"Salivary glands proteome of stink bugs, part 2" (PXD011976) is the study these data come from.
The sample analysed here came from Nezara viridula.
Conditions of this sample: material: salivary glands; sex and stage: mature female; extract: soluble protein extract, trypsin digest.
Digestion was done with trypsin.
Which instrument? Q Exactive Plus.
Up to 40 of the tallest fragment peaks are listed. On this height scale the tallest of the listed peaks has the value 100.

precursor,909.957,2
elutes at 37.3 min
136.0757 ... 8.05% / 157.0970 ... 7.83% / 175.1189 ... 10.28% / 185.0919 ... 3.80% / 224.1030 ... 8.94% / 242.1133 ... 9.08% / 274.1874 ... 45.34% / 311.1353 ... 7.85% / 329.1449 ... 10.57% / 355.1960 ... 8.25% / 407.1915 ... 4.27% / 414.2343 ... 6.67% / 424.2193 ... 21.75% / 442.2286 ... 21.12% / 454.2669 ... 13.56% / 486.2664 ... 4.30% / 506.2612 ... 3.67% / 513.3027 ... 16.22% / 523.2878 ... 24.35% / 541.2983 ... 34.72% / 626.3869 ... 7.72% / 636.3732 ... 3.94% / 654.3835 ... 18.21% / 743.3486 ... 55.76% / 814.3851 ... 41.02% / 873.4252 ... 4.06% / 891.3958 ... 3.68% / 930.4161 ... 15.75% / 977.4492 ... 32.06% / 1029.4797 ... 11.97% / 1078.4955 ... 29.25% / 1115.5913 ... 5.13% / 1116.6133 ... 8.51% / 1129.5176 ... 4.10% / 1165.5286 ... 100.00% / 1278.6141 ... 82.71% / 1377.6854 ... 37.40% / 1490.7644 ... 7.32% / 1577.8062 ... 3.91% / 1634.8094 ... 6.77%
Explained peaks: 175.1189 y1, 274.1874 y2, 486.2664 y4, 743.3486 y6, 814.3851 y7, 977.4492 y8, 1078.4955 y9, 1165.5286 y10, 1278.6141 y11, 1377.6854 y12, 1490.7644 y13, 1577.8062 y14, 1634.8094 y15, 185.0919 b2, 242.1133 b3, 329.1449 b4, 442.2286 b5, 541.2983 b6, 654.3835 b7, 224.1030 b3-H2O, 311.1353 b4-H2O, 424.2193 b5-H2O, 523.2878 b6-H2O, 636.3732 b7-H2O, 157.0970 a2, 414.2343 a5, 513.3027 a6, 626.3869 a7, 355.1960 internal PGSL, 454.2669 internal PGSLV, 136.0757 immonium Y
Interpretation: SPGSLVISTYAPC[Carbamidomethyl]PDVR (99%)
Chemical formula: C79H127N21O26S
Backbone bonds with an ion: 13 of 16
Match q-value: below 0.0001
Source protein: Phosphoribosylformylglycinamidine synthase (NEZAVI_LOCUS4577, A0A9P0E857)
Taxon: Nezara viridula
Measured neutral mass: 1817.899 Da